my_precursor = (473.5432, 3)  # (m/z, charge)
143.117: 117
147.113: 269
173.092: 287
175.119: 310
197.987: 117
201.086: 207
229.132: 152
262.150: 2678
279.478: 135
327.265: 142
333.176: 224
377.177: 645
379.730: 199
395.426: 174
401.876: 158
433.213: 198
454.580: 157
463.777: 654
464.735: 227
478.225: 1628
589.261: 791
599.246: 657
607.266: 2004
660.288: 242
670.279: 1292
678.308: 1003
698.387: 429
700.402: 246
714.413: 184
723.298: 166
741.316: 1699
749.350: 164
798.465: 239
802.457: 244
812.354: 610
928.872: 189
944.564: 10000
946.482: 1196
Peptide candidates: {"SSTHGEAAAETDSR": "99%"}
Monoisotopic mass: 1417.6070 Da | Mass error: +0.6 ppm | Intensity explained: 48% | Bond coverage: 8 of 13 | Protein: E3 ubiquitin-protein ligase UHRF1 (UHRF1, Q96T88) | Measured neutral mass: 1417.608 Da | Order not shown by the fragments: S1-E6
Assignments:
173.092	int(EA-CO)
175.119	y1
201.086	int(EA)
262.150	y2
377.177	y3
478.225	y4
589.261	y5-H2O
599.246	b6
607.266	y5
660.288	y6-H2O
670.279	b7
678.308	y6
723.298	b8-H2O
741.316	b8
749.350	y7
812.354	b9

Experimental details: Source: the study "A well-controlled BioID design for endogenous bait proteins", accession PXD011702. Sample source (organism): Homo sapiens. Sample conditions: strain: HCT116; material: cells; treatment: doxorubicin and biotin; dose: doxorubicin 1 µM; biotin 50 µM; time: 24 h; medium: McCoy's 5A with dialyzed FBS; extract: streptavidin enrichment of biotinylated proteins. Cleaved with trypsin. What were the spectra measured on? Q Exactive. Fragment m/z values are singly charged equivalents where a charge could be assigned, and as recorded otherwise.